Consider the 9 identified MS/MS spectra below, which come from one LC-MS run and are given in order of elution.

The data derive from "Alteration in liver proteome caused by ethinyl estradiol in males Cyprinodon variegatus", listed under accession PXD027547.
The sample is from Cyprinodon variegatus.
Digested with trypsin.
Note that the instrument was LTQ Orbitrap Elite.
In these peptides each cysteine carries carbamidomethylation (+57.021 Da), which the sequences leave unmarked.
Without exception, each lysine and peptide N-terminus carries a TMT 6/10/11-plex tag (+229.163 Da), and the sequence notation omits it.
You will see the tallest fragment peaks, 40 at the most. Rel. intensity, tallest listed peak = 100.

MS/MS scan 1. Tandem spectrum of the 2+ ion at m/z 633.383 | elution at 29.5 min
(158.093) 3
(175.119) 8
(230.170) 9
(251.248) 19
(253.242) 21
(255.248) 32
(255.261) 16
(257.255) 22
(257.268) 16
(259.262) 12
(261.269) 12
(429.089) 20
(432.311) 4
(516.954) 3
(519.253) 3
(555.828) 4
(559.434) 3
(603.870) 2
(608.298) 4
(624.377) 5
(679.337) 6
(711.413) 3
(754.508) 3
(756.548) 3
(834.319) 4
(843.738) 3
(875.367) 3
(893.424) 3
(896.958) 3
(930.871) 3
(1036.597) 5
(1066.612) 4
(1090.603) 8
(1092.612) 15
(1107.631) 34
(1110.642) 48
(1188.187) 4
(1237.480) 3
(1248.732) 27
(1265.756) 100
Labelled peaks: 158.093 [y1-NH3], 175.119 [y1], 230.170 [intact tag], 559.434 [a1], 608.298 [y6], 624.377 [precursor-H2O++], 679.337 [y7], 1265.756 [precursor]
Plausible peptides: {"KATSSGTR": 0.90}
Modifications: only the fixed ones | Protein match: Protein transport protein Sec61 subunit beta (A0A3Q2CQE6) | Taxon: Cyprinodon variegatus

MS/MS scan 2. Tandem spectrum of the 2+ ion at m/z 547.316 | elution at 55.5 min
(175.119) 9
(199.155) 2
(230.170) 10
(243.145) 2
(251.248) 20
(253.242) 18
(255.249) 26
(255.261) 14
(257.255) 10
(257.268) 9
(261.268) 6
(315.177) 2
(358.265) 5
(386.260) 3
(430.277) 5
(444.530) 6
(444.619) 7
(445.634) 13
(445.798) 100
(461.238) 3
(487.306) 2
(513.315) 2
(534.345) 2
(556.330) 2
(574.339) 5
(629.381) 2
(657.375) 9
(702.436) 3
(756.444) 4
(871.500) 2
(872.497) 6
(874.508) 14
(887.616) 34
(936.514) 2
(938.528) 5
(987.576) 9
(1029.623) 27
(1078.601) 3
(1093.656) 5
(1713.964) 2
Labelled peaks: 175.119 [y1], 230.170 [intact tag], 358.265 [a2], 386.260 [b2], 487.306 [b3], 556.330 [b4-H2O], 574.339 [b4], 657.375 [b5-CH4SO], 756.444 [b6-CH4SO]
Plausible peptides: {"GVTSM[Oxidation]VVR": 0.90}
Modifications: oxidation on M5 | Protein match: protein-glutamine gamma-glutamyltransferase (A0A3Q2CZ39) | Taxon: Cyprinodon variegatus

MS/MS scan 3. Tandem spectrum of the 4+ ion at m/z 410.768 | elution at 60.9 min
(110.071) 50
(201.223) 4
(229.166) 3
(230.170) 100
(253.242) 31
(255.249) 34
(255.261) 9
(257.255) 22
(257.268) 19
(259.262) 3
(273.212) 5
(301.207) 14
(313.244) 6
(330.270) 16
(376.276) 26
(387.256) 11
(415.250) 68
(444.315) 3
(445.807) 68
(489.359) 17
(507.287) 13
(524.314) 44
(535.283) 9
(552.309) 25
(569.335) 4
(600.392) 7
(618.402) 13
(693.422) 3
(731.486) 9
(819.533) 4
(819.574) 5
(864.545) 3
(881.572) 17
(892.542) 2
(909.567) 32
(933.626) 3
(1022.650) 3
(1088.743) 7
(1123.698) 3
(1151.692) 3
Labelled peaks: 110.071 [immonium H], 230.170 [intact tag], 273.212 [a1], 301.207 [b1], 376.276 [y1], 387.256 [a2], 415.250 [b2], 489.359 [y2], 524.314 [a3], 535.283 [b3-NH3], 552.309 [b3], 600.392 [y3-H2O], 618.402 [y3], 731.486 [y4], 881.572 [a4], 892.542 [b4-NH3], 909.567 [b4], 1022.650 [b5], 1088.743 [y5], 1123.698 [a6], 1151.692 [b6]
Plausible peptides: {"ANHKLEIK": 0.99}
Modifications: only the fixed ones | Protein match: Keratin 18a, tandem duplicate 1 (A0A3Q2DAG1) | Taxon: Cyprinodon variegatus

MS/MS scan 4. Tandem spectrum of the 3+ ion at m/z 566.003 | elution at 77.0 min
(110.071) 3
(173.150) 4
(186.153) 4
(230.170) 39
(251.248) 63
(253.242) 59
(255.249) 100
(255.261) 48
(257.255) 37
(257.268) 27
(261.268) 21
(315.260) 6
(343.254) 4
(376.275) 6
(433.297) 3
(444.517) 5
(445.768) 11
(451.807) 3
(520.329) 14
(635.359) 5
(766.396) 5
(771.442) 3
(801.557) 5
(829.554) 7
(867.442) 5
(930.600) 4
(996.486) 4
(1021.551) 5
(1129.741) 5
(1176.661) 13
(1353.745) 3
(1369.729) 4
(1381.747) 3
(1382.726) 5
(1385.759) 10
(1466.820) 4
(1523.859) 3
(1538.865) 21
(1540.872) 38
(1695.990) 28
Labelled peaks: 230.170 [intact tag], 315.260 [a1], 343.254 [b1], 376.275 [y1], 433.297 [y2], 520.329 [y3], 635.359 [y4], 766.396 [y5], 801.557 [a3], 829.554 [b3], 867.442 [y6], 930.600 [b4], 996.486 [y7], 1176.661 [b6], 1353.745 [y8], 1695.990 [precursor]
Plausible peptides: {"LKETMDSGK": 0.90}
Modifications: only the fixed ones | Protein match: Adenylate kinase 2, mitochondrial (AK2, A0A3Q2DCP3) | Taxon: Cyprinodon variegatus

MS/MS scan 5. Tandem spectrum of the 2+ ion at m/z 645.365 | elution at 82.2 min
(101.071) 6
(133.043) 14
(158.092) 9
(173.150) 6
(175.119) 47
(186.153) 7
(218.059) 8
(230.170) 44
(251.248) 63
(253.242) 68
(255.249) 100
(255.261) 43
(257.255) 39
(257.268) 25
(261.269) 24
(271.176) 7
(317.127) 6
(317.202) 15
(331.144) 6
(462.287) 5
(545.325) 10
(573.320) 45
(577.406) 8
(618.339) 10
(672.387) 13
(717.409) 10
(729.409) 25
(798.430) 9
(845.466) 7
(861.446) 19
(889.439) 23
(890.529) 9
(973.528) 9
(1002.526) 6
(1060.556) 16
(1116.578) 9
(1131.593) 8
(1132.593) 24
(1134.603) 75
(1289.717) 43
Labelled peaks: 101.071 [immonium Q], 133.043 [immonium C(cam)], 158.092 [y1-NH3], 175.119 [y1], 230.170 [intact tag], 271.176 [y2-NH3], 317.127 [internal VGC], 317.202 [b1], 331.144 [internal GCL], 545.325 [a3], 573.320 [b3], 618.339 [y5], 672.387 [b4], 717.409 [y6], 729.409 [b5], 845.466 [y7], 861.446 [a6], 889.439 [b6], 973.528 [y8], 1002.526 [b7], 1289.717 [precursor]
Plausible peptides: {"SQQVGCLLR": 0.99}
Modifications: only the fixed ones

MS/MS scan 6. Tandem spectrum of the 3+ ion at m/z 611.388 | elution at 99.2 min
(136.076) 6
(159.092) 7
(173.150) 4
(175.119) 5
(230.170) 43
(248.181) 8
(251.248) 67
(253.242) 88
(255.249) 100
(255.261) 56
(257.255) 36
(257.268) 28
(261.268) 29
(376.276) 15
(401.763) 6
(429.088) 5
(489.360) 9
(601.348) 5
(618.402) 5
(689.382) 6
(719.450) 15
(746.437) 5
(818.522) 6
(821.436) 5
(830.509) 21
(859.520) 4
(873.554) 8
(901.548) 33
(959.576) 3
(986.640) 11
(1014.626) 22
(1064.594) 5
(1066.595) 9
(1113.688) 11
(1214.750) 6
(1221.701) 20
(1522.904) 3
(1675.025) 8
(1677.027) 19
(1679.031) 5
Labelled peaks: 230.170 [intact tag], 376.276 [y1], 489.360 [y2], 618.402 [y3], 719.450 [y4], 818.522 [y5], 830.509 [b3], 873.554 [a4], 901.548 [b4], 986.640 [a5], 1014.626 [b5], 1113.688 [b6], 1214.750 [b7]
Plausible peptides: {"NKEALVTELK": 0.99}
Modifications: only the fixed ones | Protein match: Glutathione S-transferase rho (A0A3Q2E7M0) | Taxon: Cyprinodon variegatus

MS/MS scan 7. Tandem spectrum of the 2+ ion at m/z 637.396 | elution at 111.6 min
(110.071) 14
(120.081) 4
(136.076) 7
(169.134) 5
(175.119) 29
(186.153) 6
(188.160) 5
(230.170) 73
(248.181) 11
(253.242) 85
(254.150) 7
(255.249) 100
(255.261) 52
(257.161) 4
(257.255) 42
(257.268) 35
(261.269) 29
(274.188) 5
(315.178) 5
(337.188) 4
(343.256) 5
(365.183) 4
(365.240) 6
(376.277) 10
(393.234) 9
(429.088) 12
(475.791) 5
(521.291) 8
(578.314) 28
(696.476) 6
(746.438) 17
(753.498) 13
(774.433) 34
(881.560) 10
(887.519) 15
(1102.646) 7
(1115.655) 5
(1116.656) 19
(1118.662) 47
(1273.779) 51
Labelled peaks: 136.076 [immonium Y], 175.119 [y1], 230.170 [intact tag], 254.150 [internal GPV], 257.161 [y2-NH3], 274.188 [y2], 365.240 [a1], 393.234 [b1], 521.291 [b2], 578.314 [b3], 696.476 [y6], 746.438 [a5], 753.498 [y7], 774.433 [b5], 881.560 [y8], 887.519 [b6], 1273.779 [precursor]
Plausible peptides: {"YQGPVLLVR": 0.99}
Modifications: only the fixed ones | Protein match: Abhydrolase domain containing 16A, phospholipase (A0A3Q2DIK5) | Taxon: Cyprinodon variegatus

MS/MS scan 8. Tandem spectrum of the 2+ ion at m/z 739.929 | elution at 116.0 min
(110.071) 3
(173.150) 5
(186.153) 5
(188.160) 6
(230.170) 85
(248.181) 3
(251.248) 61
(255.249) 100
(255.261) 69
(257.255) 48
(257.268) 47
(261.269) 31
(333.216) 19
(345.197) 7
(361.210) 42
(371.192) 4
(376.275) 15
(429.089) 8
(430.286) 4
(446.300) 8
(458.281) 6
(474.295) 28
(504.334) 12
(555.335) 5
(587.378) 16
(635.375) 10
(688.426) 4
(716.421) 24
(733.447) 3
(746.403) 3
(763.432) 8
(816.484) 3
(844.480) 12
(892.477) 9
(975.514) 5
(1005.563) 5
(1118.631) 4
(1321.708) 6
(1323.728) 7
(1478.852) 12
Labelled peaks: 230.170 [intact tag], 333.216 [a1], 361.210 [b1], 371.192 [internal LEQ], 376.275 [y1], 446.300 [a2], 474.295 [b2], 504.334 [y2], 587.378 [b3], 635.375 [y3], 688.426 [a4], 716.421 [b4], 746.403 [y4-NH3], 763.432 [y4], 816.484 [a5], 844.480 [b5], 892.477 [y5], 975.514 [b6], 1005.563 [y6], 1478.852 [precursor]
Plausible peptides: {"MILEQMQK": 0.99}
Modifications: only the fixed ones | Protein match: Stress-induced-phosphoprotein 1 (A0A3Q2DAR3) | Taxon: Cyprinodon variegatus

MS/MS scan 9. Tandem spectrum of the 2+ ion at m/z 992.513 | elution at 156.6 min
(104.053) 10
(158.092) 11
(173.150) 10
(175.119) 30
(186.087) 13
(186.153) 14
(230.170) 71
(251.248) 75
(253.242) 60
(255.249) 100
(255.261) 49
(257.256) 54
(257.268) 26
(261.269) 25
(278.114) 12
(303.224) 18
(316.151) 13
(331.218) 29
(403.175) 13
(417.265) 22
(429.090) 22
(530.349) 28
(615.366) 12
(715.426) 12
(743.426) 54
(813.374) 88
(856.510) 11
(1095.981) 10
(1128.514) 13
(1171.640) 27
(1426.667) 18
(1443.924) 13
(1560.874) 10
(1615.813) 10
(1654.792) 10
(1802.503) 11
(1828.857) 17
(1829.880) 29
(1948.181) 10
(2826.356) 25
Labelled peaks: 104.053 [immonium M], 158.092 [y1-NH3], 175.119 [y1], 230.170 [intact tag], 278.114 [internal YGG], 303.224 [a1], 316.151 [internal TVD], 331.218 [b1], 403.175 [y4-NH3], 417.265 [a2], 530.349 [a3], 615.366 [b4], 715.426 [a5], 743.426 [b5], 813.374 [y7], 856.510 [b6], 1128.514 [y10], 1171.640 [b9], 1426.667 [y13]
Plausible peptides: {"TNIGQITVDMVYGGMR": 0.90}
Modifications: only the fixed ones | Protein match: Citrate synthase (A0A3Q2GG68) | Taxon: Cyprinodon variegatus